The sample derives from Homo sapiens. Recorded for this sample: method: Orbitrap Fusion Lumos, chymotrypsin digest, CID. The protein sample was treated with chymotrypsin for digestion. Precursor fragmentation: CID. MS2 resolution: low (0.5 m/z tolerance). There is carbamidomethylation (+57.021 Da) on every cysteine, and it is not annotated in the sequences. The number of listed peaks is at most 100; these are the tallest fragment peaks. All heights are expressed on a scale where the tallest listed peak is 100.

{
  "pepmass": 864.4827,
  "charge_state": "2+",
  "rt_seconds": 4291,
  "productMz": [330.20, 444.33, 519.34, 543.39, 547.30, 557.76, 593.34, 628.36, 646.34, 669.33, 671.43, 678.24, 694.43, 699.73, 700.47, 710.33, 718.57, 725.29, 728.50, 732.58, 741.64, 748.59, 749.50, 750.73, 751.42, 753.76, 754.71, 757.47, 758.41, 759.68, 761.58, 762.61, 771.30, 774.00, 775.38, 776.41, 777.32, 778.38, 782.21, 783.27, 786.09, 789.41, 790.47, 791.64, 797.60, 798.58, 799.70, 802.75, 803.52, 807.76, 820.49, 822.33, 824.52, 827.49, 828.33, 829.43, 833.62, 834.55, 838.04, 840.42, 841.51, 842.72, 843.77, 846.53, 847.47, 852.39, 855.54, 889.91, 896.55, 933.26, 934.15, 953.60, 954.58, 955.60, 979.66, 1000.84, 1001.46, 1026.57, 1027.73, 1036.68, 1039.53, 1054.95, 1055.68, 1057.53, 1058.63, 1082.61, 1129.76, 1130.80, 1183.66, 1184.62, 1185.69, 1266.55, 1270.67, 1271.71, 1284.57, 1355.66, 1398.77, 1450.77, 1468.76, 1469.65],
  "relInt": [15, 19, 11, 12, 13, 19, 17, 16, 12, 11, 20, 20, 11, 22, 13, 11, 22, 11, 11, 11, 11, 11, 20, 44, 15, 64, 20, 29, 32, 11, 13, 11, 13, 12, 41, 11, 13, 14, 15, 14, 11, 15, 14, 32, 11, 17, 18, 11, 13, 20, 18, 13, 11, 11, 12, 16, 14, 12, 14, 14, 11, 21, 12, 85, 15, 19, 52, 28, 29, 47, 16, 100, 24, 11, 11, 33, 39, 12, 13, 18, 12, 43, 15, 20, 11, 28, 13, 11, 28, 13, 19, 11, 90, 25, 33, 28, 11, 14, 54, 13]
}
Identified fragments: 444.33 [y4]; 543.39 [y5 +V]; 671.43 [y7 +GA]; 896.55 [y9 +PQ]; 953.60 [y10 +G]; 1082.61 [y11 +E]; 1183.66 [y12 +T]; 1270.67 [y13 +S]; 1398.77 [y14 +K]; 750.73 [y15++ +T]; 330.20 [b3 +[+42.0106]-SVT]; 646.34 [b6 +KST]; 775.38 [b7 +E]; 1057.53 [b10 +GPQ]; 1284.57 [b13 +GAV]; 1355.66 [b14 +A]; 1468.76 [b15 +I]; 628.36 [b6-H2O]; 758.41 [b7-NH3]; 1039.53 [b10-H2O]; 1450.77 [b15-H2O]; 855.54 [parent-H2O++]; 776.41 [b7 isotope]; 954.58 [y10 isotope]; 1058.63 [b10 isotope]; 1184.62 [y12 isotope]; 1271.71 [y13 isotope]; 1469.65 [b15 isotope]
Peptide call: [+42.0106]-SVTKSTEGPQGAVAIKL
Conf.: 99%
Modifications: acetylation on the N-terminus
Calculated mass: 1726.9465 Da
Mass error: +2.5 ppm
Source protein: Proton-coupled amino acid transporter 2 (SLC36A2, Q495M3)
Position in protein: 2-18
Protein's organism: Homo sapiens
Neutral mass: 1726.951 Da